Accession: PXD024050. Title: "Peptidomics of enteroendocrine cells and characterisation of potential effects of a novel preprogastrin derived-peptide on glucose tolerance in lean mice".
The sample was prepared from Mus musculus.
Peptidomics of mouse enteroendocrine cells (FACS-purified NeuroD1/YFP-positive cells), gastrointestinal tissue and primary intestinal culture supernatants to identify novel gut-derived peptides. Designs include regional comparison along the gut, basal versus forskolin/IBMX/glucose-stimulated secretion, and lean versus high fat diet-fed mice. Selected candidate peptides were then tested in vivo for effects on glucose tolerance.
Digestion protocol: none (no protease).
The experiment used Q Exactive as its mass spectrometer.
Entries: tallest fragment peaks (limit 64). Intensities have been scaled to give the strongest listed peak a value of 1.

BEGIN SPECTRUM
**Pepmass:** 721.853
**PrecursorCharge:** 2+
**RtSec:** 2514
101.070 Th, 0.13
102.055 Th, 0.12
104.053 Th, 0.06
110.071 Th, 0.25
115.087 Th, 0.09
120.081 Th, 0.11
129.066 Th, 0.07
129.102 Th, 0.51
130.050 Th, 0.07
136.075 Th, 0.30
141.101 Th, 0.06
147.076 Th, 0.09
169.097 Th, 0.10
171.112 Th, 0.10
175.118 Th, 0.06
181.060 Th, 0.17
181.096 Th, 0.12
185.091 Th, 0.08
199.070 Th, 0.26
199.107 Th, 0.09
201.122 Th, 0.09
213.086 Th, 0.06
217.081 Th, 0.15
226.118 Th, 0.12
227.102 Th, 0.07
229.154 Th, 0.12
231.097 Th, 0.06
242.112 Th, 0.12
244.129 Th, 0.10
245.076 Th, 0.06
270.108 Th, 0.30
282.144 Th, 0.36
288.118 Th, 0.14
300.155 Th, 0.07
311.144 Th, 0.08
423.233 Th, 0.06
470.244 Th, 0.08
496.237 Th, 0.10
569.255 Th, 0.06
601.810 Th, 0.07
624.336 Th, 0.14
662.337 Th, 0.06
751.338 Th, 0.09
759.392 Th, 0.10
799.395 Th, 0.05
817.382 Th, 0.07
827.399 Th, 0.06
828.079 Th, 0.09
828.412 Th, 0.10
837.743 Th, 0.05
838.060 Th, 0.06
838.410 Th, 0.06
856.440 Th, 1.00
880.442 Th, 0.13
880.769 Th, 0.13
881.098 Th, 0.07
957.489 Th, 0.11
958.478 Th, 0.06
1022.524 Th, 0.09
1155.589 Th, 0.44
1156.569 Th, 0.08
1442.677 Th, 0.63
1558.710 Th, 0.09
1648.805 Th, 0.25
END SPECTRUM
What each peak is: 102.055 a1+ | 130.050 b1+ | 199.070 b2-H2O+ | 217.081 b2+ | 270.108 b3-H2O+ | 282.144 internal-PPS | 288.118 b3+ | 300.155 internal-PTT | 470.244 y9-H2O++ | 496.237 internal-PPSVD | 569.255 b6-H2O+ | 624.336 internal-PPSVDK | 662.337 y6+ | 759.392 y7+ | 856.440 y8+ | 957.489 y9+ | 1155.589 y11+
Likeliest peptide: (ac)-SSAPTTPPSVDKVD
Confidence: very strong, 99%
Formula: C61H99N15O25 | Share of listed intensity explained: 39% | Backbone bonds with an ion: 7 of 13 | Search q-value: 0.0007 | Source protein: Serine/threonine-protein phosphatase 2A 56 kDa regulatory subunit epsilon isoform (Ppp2r5e, Q61151) | Location: 2-15 | Organism: Mus musculus | Measured neutral mass: 1441.691 Da | Stretches of unproven order: P4-T5, S9-D14